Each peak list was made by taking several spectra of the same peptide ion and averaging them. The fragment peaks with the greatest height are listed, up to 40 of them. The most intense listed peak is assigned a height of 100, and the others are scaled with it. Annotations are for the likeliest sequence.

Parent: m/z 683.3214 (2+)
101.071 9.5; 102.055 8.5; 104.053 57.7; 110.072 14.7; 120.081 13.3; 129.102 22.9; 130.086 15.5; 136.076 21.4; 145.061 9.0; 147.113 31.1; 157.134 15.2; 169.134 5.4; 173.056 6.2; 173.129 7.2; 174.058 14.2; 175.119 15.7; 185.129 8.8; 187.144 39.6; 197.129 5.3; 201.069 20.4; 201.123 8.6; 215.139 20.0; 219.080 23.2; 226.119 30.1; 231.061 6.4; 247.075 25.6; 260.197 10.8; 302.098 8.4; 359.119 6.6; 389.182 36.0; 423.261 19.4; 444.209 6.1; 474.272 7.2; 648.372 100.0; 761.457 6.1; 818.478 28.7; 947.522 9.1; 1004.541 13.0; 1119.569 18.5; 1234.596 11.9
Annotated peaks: 147.113 = y1+ +K; 260.197 = y2+ +I; 423.261 = y3+ +Y; 648.372 = y5+ +PQ; 761.457 = y6+ +L; 818.478 = y7+ +G; 947.522 = y8+ +E; 1004.541 = y9+ +G; 1119.569 = y10+ +N[+0.9840]; 1234.596 = y11+ +D; 247.075 = b2+ +MD; 129.102 = y1-H2O+; 130.086 = y1-NH3+; 219.080 = a2+; 145.061 = int. N[+0.9840]G-CO; 173.056 = int. N[+0.9840]G; 226.119 = int. PQ; 231.061 = int. DN[+0.9840]; 302.098 = int. N[+0.9840]GE; 359.119 = int. N[+0.9840]GEG; 389.182 = int. PQY; 101.071 = Imm-Q; 102.055 = Imm-E; 104.053 = Imm-M; 136.076 = Imm-Y
Rank 1: MDN[+0.9840]GEGLPQYIK [0.99]
Modified residues: deamidation on N3
Formula: C59H92N14O21S
Matched intensity: 73%
Bonds covered: 10 of 11
Order taken from the database: P8-Q9

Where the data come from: Species of origin: Escherichia coli. Dissociation method: HCD.